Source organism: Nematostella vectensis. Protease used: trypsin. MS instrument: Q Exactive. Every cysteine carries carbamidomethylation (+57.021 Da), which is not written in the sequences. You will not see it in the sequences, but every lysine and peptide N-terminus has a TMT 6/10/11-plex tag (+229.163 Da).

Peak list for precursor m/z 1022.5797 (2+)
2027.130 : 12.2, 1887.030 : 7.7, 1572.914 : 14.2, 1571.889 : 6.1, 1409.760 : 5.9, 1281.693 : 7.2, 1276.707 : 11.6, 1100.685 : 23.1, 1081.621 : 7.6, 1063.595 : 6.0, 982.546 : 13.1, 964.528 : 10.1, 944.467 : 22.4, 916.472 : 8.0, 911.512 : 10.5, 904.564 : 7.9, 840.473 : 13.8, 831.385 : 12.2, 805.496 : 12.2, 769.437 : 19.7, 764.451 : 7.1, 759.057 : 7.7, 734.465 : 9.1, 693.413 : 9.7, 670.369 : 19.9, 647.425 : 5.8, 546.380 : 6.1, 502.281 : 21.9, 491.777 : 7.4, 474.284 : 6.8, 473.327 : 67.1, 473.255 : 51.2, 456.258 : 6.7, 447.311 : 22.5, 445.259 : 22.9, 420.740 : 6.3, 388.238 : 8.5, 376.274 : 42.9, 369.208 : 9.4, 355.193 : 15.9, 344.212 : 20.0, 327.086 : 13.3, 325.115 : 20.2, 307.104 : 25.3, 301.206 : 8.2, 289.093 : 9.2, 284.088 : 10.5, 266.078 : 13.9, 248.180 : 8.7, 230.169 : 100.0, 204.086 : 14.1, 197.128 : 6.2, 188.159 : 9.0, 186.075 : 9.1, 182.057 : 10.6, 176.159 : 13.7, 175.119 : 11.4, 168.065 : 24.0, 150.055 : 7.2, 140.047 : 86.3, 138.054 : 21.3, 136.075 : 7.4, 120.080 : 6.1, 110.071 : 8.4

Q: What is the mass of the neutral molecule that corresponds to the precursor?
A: Neutral mass: 2043.145 Da; formula: (m/z − 1.00728) × 2.

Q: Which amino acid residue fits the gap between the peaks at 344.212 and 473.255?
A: The gap equals 129.043 and corresponds to glutamate (E), which has a residue mass of 129.043.

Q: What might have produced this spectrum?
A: NEPCTLPVVASTVAK - confident, 99%

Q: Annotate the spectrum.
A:
230.169 whole tag
344.212 b1
376.274 y1
445.259 a2
447.311 y2
473.255 b2
546.380 y3
647.425 y4
734.465 y5
805.496 y6
831.385 b5
904.564 y7
916.472 a6
944.467 b6
1100.685 y9
1571.889 y13

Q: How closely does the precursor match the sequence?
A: The mass error is +0.4 ppm, as the calculated m/z is 1022.5793.